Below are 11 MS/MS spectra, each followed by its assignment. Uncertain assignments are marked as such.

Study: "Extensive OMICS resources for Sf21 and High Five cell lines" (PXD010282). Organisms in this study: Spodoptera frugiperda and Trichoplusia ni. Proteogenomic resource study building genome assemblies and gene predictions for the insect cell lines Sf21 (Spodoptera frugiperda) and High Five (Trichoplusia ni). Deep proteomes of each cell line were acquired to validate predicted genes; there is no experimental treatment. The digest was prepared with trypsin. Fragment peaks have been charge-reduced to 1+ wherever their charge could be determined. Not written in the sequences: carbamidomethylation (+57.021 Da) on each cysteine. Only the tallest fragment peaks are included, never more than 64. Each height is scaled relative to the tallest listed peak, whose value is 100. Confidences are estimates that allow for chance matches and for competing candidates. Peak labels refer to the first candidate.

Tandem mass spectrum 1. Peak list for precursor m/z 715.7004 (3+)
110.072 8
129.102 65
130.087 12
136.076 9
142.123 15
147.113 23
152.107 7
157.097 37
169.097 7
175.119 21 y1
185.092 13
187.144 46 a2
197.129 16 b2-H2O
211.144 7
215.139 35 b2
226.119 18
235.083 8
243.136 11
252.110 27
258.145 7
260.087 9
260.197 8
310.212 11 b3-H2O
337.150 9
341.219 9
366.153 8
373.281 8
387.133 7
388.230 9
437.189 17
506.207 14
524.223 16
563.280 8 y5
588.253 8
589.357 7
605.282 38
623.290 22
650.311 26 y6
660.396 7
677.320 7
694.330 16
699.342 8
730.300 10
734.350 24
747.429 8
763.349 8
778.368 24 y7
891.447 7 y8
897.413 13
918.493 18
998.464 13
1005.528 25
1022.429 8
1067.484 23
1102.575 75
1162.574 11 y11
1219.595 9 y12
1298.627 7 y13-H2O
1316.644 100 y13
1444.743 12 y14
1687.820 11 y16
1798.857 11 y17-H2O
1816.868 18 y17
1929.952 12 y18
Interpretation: LTLEENKPGPSSIQSSTAER with an M+1 precursor - very high, 99%
Calculated monoisotopic mass: 2143.0757 Da
Precursor neutral mass: 2144.079 Da (M+1 peak)

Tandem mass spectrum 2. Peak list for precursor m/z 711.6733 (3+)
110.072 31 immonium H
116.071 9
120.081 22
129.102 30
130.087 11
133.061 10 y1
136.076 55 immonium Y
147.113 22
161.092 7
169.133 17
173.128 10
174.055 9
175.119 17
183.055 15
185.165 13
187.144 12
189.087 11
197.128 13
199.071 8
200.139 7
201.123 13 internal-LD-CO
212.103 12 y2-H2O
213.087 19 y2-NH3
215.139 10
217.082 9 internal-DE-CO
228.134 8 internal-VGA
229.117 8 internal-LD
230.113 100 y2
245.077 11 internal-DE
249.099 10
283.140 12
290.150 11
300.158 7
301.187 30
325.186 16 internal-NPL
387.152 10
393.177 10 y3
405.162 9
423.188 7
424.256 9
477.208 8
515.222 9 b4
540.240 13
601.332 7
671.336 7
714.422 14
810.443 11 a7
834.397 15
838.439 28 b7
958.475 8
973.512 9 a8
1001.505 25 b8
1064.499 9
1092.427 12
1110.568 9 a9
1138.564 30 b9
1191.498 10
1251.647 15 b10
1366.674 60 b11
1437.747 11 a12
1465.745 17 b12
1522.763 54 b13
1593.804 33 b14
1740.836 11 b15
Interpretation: RDENPLIYHLDVGAM(+15.99)YPN - very high, 99%
Calculated monoisotopic mass: 2131.9997 Da
Precursor neutral mass: 2131.998 Da
Peptide ends: one end was not made by the enzyme

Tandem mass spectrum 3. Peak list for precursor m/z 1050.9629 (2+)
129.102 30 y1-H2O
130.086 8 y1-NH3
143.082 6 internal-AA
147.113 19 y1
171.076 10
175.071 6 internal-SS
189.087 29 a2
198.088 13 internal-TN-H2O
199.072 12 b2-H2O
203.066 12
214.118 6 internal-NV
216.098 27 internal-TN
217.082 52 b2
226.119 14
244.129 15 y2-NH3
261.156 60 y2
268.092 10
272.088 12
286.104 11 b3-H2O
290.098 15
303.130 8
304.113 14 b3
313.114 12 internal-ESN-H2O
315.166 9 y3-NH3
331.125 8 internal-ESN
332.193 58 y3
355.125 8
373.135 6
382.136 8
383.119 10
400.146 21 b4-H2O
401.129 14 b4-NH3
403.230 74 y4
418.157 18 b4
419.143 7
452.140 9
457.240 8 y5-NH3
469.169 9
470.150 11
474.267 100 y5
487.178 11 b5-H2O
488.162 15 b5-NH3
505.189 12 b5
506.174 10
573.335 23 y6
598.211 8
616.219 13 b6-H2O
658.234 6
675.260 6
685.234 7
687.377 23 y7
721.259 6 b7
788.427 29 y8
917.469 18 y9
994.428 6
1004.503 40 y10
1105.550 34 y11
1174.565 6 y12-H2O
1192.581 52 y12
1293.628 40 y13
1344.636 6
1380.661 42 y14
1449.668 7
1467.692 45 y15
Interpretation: SESNSQ(+0.98)SSTSTSETNVAAANK - low, 50% / SESN(+0.98)SQSSTSTSETNVAAANK - low, 40%
Localization is not certain.
Precursor neutral mass: 2099.911 Da

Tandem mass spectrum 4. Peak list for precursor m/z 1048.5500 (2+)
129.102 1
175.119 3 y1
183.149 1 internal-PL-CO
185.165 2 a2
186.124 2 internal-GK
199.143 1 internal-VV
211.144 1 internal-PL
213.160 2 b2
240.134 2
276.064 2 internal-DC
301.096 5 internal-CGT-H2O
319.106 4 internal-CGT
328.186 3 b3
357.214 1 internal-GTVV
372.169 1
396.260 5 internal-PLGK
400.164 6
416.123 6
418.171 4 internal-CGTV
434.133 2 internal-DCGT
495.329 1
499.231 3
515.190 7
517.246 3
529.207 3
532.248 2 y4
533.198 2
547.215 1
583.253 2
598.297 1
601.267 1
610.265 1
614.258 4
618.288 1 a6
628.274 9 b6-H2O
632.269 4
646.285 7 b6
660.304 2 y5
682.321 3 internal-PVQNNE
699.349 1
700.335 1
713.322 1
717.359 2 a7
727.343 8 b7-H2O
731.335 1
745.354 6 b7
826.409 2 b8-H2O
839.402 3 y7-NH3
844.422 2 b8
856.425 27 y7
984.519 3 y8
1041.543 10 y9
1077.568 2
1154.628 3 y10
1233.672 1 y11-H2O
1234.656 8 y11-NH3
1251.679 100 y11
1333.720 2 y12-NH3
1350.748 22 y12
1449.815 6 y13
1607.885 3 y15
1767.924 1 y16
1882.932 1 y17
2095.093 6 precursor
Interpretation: VLDCGTVVPLGKPVQNNER with an M+1 precursor - very high, 99%
Calculated monoisotopic mass: 2094.0892 Da
Precursor neutral mass: 2095.085 Da (M+1 peak)

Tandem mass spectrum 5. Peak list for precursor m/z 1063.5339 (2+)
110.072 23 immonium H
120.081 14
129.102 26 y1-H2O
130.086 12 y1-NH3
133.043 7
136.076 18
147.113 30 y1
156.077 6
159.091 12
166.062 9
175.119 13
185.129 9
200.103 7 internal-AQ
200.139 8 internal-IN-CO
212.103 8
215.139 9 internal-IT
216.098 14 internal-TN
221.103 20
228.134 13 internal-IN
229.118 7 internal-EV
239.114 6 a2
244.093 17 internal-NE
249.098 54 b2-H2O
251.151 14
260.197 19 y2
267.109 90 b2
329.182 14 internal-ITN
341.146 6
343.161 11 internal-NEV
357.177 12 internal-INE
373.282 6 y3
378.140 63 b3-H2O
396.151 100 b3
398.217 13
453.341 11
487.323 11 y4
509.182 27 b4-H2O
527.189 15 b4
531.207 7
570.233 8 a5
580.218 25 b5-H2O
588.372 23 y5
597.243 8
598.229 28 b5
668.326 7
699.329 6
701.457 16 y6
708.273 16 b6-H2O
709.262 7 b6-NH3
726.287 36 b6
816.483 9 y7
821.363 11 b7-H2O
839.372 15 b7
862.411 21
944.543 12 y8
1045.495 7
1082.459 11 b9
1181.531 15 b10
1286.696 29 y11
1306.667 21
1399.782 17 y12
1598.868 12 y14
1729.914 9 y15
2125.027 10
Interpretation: EHEMAQINEVQDITNIIK with an M+1 precursor - very high, 99%
Calculated monoisotopic mass: 2124.0521 Da
Precursor neutral mass: 2125.053 Da (M+1 peak)

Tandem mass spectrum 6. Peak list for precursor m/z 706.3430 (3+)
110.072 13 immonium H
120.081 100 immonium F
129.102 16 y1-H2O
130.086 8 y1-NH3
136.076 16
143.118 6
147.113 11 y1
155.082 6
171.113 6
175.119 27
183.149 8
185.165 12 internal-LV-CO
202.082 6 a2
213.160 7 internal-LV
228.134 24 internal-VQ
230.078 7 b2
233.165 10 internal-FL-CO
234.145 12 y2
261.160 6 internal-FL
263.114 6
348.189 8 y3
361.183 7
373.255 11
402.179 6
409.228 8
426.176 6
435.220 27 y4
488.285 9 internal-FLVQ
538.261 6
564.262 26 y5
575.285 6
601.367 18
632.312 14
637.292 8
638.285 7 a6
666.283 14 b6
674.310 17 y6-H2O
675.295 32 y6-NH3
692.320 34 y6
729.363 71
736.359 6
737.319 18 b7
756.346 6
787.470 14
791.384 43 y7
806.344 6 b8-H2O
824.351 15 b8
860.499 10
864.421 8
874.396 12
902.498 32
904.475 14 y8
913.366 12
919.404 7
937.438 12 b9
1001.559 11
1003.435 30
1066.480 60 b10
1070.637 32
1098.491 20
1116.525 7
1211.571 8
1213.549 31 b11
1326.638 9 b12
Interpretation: N(+0.98)NDALHASLEFLVQESNSK - moderate, 70% / NN(+0.98)DALHASLEFLVQESNSK - very low, 25%
Localization is not certain.
Precursor neutral mass: 2116.007 Da

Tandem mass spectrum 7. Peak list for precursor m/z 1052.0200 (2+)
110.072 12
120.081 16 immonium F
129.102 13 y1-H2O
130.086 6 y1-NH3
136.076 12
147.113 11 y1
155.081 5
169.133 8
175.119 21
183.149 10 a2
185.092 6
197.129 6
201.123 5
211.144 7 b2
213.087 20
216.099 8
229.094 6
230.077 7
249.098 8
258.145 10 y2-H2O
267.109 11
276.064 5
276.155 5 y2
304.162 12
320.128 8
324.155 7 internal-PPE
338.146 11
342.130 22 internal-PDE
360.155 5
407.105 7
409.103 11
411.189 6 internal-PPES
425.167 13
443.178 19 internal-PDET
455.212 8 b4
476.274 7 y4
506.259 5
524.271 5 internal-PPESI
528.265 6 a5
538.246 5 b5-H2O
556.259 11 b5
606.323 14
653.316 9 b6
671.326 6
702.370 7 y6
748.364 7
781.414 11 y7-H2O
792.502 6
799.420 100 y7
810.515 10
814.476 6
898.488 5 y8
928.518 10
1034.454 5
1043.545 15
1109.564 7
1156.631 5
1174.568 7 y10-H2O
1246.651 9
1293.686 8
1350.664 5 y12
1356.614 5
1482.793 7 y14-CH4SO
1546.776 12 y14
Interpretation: IPDETPVSAFM(+15.99)VPPESIEK with an M+1 precursor - very high, 99%
Calculated monoisotopic mass: 2101.0289 Da
Precursor neutral mass: 2102.025 Da (M+1 peak)

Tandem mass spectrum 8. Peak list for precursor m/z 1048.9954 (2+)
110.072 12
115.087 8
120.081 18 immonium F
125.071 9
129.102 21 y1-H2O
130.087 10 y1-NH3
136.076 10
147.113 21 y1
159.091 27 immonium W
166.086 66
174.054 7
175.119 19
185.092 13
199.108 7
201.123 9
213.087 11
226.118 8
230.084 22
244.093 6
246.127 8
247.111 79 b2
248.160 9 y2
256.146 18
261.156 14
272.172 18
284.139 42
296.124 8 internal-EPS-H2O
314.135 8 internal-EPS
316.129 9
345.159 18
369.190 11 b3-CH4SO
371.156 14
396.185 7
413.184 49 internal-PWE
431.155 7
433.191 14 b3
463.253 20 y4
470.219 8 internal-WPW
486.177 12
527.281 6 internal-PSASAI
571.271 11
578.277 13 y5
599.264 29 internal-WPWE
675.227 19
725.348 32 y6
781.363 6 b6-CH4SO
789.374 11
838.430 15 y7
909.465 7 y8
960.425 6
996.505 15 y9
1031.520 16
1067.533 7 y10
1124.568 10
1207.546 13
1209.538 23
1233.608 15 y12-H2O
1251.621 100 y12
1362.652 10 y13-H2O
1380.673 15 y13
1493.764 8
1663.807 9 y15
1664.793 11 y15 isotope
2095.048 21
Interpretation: VM(+15.99)WPWEPSASAIFDSQTK with an M+1 precursor - very high, 99%
Calculated monoisotopic mass: 2094.9721 Da
Precursor neutral mass: 2095.976 Da (M+1 peak)

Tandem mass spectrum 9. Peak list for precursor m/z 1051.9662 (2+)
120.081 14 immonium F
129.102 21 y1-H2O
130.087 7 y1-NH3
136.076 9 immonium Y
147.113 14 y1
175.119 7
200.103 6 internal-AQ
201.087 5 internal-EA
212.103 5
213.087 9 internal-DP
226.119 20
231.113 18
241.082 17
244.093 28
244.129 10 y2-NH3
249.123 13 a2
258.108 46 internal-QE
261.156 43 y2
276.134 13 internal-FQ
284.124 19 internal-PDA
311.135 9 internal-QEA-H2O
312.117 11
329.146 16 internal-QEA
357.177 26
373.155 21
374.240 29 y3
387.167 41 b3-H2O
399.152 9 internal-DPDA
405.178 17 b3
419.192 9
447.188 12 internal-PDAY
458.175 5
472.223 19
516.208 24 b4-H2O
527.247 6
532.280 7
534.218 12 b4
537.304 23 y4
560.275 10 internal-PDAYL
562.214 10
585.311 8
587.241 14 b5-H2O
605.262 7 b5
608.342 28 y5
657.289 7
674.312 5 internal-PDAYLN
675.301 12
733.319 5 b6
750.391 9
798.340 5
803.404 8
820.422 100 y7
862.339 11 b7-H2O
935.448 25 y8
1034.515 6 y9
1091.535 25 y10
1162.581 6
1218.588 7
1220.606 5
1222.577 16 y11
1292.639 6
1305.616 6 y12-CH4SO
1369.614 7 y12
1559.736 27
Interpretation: EFQEAQM(+15.99)MGVDPDAYLNK with an M+1 precursor - very high, 98%
Calculated monoisotopic mass: 2100.9132 Da
Precursor neutral mass: 2101.918 Da (M+1 peak)

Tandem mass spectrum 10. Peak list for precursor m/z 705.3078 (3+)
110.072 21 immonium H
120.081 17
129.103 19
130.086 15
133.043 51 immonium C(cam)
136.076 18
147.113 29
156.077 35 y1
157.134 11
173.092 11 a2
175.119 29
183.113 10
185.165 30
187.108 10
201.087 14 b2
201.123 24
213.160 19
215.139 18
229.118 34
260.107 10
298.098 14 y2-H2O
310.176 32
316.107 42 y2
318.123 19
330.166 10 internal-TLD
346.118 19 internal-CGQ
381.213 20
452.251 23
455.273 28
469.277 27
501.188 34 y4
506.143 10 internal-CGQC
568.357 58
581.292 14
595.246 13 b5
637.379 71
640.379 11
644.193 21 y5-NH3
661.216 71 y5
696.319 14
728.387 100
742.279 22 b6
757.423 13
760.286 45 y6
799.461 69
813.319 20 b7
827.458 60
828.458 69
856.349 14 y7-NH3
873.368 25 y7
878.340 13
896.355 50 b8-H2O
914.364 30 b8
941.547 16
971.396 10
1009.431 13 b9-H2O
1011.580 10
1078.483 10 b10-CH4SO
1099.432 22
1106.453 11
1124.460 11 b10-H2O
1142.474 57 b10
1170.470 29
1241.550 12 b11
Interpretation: EAHEQM(+15.99)ATLDVLVCGQCH - very high, 99%
Calculated monoisotopic mass: 2112.9027 Da
Precursor neutral mass: 2112.902 Da
Peptide ends: one end was not made by the enzyme

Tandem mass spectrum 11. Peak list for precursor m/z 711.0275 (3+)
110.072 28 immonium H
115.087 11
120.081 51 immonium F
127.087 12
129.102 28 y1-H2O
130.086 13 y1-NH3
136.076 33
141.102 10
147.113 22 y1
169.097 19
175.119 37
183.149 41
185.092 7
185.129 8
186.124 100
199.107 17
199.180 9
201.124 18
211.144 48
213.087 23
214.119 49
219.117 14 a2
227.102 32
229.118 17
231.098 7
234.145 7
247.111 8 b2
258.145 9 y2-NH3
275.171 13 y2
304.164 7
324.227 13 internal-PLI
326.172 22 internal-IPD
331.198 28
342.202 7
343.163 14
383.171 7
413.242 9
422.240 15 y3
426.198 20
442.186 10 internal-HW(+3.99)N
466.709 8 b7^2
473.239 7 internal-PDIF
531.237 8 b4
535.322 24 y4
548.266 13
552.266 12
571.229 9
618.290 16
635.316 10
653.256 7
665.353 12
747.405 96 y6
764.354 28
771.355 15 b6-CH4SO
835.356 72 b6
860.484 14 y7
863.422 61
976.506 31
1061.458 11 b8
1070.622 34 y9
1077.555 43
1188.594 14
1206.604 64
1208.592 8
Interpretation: M(+15.99)VFHW(+3.99)NPEPLIPDIFQK - high, 85%
Calculated monoisotopic mass: 2130.0608 Da
Precursor neutral mass: 2130.061 Da